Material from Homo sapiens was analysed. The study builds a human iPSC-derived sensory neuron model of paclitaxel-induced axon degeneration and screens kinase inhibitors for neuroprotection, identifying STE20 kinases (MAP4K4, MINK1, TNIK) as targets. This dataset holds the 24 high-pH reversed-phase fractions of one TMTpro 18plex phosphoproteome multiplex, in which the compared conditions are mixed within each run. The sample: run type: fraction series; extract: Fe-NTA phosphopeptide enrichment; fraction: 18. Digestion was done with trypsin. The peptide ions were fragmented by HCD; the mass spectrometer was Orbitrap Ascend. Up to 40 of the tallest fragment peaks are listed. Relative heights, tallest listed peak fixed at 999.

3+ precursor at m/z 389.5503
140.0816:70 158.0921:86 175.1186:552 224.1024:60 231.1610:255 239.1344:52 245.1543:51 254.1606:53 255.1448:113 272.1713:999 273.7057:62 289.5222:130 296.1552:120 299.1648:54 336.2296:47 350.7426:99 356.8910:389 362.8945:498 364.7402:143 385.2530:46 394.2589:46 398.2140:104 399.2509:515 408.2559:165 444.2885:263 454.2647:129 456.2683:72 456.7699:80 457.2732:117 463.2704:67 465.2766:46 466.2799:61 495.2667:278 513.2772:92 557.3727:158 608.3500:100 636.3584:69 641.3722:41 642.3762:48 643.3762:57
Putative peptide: (+304.21)-RLPGS(+79.97)PR
ID confidence: 0.99
Could also be: none
Mods: a TMTpro tag on the N-terminus and phosphorylation on S5
Precursor mass error: -0.2 ppm
Explained intensity: 59%
Bonds covered: 5 of 6
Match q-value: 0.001
Order not shown by the fragments: L2-P3
Matched peaks:
y2+	272.1713
y1+	175.1186
b5-H3PO4++	399.2509
precursor-H3PO4+++	356.8910
y5-H3PO4+	495.2667
b1++	231.1610
b2-NH3+	557.3727
b4++	364.7402
y2-NH3+	255.1448
y4-H3PO4+	398.2140
y6-H3PO4+	608.3500
y1-NH3+	158.0921
y2-H2O+	254.1606
b3++	336.2296